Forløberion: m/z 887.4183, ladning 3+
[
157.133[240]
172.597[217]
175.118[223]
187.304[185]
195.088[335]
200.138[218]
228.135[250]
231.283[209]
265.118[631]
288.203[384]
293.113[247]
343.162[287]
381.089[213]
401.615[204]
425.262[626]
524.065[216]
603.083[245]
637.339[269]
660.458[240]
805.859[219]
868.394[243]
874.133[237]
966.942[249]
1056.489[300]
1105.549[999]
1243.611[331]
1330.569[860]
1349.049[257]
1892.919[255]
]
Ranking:
- EYLEDNLINIIGGC(+57.02)C(+57.02)GTTPDHIR (0.90)
Mods: carbamidomethylation on C14 and carbamidomethylation on C15
Chemical formula: C112H178N32O39S2
Theoretical neutral mass: 2659.2370 Da
Precursor error: -1.5 ppm
Cleavages seen: 7 of 22
Protein match: Methionine synthase (Fjoh_1508, A5FJS2)
Position in protein: 294-316
Taxon: Flavobacterium johnsoniae
Residues the ladder does not order: E1-Y2, L3-I11, G12-C14, C15-T18, P19-D20
Ion assignments:
[
157.133[240] "n/a"
172.597[217] "n/a"
175.118[223] "y1"
187.304[185] "n/a"
195.088[335] "n/a"
200.138[218] "n/a"
228.135[250] "internal IGG"
231.283[209] "n/a"
265.118[631] "a2"
288.203[384] "y2"
293.113[247] "b2"
343.162[287] "internal DNL"
381.089[213] "n/a"
401.615[204] "n/a"
425.262[626] "y3"
524.065[216] "n/a"
603.083[245] "n/a"
637.339[269] "y5"
660.458[240] "n/a"
805.859[219] "n/a"
868.394[243] "n/a"
874.133[237] "n/a"
966.942[249] "n/a"
1056.489[300] "y9"
1105.549[999] "n/a"
1243.611[331] "n/a"
1330.569[860] "y12"
1349.049[257] "n/a"
1892.919[255] "n/a"
]

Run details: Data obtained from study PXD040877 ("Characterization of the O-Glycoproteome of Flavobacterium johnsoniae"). Sample source (organism): Flavobacterium johnsoniae UW101. Sample details: strain: UW101; extract: SDS-PAGE gel bands, trypsin digest. Enzyme used for proteolysis: trypsin. The mass spectrometer was Orbitrap Fusion Lumos.